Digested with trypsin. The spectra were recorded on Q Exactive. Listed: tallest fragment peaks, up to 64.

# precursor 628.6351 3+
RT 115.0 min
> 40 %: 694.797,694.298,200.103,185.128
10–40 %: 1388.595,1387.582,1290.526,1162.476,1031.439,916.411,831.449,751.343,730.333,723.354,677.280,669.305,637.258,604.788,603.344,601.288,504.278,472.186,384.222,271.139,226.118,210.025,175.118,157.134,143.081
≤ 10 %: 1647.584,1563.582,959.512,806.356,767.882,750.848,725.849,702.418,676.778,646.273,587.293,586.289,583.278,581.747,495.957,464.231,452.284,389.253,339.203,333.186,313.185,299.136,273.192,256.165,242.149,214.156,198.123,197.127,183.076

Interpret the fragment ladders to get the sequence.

The neutral mass calculated from the precursor m/z 628.6351 and charge 3+ is 1882.883 Da.

y-ion series, C-terminus onward, starting at 19.018 (water plus a proton):
y1 175.118: +156.100 = R
y3 333.186: +158.068 = possibly A + S, or G + T
y4 464.231: +131.045 = M
y5 601.288: +137.057 = H
y6 730.333: +129.045 = E
y7 916.411: +186.078 = W
y8 1031.439: +115.028 = D
y9 1162.476: +131.037 = M
y10 1290.526: +128.050 = Q
y11 1387.582: +97.056 = P
Subtracting the last y ion from MH+: 496.31 = a gap, not read here

The b series is read from the N-terminus and starts from a proton (1.007):
b2 185.128: +184.121 = possibly A + L/I
b3 256.165: +71.037 = A
b4 384.222: +128.057 = Q

Across the two ladders, b 384.222 to the complement of y 1387.582: 113.09 = L/I

Sequence with mass gaps: <gap 184.121>AQLPQMDWEHM<gap 158.068>R. Read L as L or I.

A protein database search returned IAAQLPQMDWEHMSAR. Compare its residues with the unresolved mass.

IA weighs 184.121, for the gap of 184.121.
SA weighs 158.069, for the gap of 158.068.
The whole peptide comes to 1882.882 Da, against 1882.883 measured.

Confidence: very strong, 99%
Labelled peaks:
m/z 143.081: internal AA
m/z 157.134: a2
m/z 175.118: y1
m/z 185.128: b2
m/z 198.123: internal PQ-CO
m/z 200.103: internal AQ
m/z 214.156: internal QL-CO
m/z 226.118: internal PQ
m/z 242.149: internal QL
m/z 256.165: b3
m/z 271.139: internal AAQ
m/z 313.185: internal AQL
m/z 333.186: y3
m/z 339.203: internal QLP
m/z 384.222: b4
m/z 464.231: y4
m/z 472.186: internal PQMD
m/z 581.747: y9++
m/z 583.278: y5-H2O
m/z 601.288: y5
m/z 637.258: y10-NH3++
m/z 694.298: y11++
m/z 694.797: y11++ iso1
m/z 730.333: y6
m/z 750.848: y12++
m/z 806.356: y13-NH3++
m/z 916.411: y7
m/z 1031.439: y8
m/z 1162.476: y9
m/z 1290.526: y10
m/z 1387.582: y11
m/z 1388.595: y11 iso1